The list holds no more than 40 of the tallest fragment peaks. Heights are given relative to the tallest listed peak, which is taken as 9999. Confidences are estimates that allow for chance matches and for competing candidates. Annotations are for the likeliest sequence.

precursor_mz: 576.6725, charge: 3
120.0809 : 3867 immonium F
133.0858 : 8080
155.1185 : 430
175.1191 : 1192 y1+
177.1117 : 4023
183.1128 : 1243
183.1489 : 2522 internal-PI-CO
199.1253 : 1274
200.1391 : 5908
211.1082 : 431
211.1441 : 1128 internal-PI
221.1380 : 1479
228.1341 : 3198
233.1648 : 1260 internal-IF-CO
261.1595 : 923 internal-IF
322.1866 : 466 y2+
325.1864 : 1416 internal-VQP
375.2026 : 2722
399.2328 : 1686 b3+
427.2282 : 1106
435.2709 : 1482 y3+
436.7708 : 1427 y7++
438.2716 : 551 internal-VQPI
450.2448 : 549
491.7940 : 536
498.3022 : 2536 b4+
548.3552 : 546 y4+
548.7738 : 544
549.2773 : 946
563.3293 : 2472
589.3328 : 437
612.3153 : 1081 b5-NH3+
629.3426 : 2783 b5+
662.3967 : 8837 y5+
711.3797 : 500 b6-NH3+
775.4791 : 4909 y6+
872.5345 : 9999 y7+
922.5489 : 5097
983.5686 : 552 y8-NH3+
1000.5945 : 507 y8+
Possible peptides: {"(+43.01)-VQKVMVQPINLIFR": "98%"}
Mass error: +2.3 ppm | Intensity explained: 55%
Another precursor seems to contribute: NLFLVIFQR, 2+, precursor 575.34. Ions: b2+ at 228.1341 | b3+ at 375.2026 | y3+ at 450.2448 | y4+ at 563.3293 | y7+ at 922.5489

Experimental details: Sample organism: Homo sapiens. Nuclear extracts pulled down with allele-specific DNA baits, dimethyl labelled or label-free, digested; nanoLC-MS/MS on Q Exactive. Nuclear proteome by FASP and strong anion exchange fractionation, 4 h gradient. Sample details: strain: LoVo. The proteins were cleaved with trypsin. Precursors were fragmented using HCD.